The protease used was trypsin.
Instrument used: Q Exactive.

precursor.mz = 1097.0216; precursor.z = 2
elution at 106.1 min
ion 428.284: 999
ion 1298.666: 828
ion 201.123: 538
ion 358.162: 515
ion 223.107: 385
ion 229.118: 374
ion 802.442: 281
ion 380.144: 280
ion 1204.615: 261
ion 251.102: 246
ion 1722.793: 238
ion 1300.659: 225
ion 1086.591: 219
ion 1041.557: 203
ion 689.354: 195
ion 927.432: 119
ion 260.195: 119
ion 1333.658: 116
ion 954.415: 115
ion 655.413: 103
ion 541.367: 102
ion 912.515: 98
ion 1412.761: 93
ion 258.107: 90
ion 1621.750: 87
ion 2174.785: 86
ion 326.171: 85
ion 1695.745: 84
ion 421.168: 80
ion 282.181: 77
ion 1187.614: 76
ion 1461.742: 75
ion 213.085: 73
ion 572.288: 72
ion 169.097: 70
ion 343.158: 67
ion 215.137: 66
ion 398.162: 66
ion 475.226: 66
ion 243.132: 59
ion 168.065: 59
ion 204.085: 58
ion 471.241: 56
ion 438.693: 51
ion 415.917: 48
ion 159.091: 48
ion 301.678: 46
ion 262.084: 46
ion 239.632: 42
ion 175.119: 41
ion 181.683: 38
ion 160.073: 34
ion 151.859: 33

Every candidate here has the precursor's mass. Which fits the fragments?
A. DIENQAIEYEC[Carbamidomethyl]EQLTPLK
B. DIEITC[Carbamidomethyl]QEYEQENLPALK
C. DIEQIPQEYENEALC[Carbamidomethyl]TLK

Final answer: B, DIEITC[Carbamidomethyl]QEYEQENLPALK. Matches (b and y ions) = 3 for A, 15 for B and 3 for C.

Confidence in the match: firm, 99%
Fragment annotation: 260.195 y2, 428.284 y4, 541.367 y5, 655.413 y6, 912.515 y8, 1041.557 y9, 1204.615 y10, 1333.658 y11, 1461.742 y12, 1621.750 y13, 1722.793 y14, 229.118 b2, 358.162 b3, 471.241 b4, 572.288 b5, 1187.614 y10-NH3, 201.123 a2, 169.097 PA internal, 215.137 IT internal, 243.132 IE internal, 258.107 QE internal, 262.084 TC[Carbamidomethyl] internal, 282.181 LPA internal, 421.168 QEY internal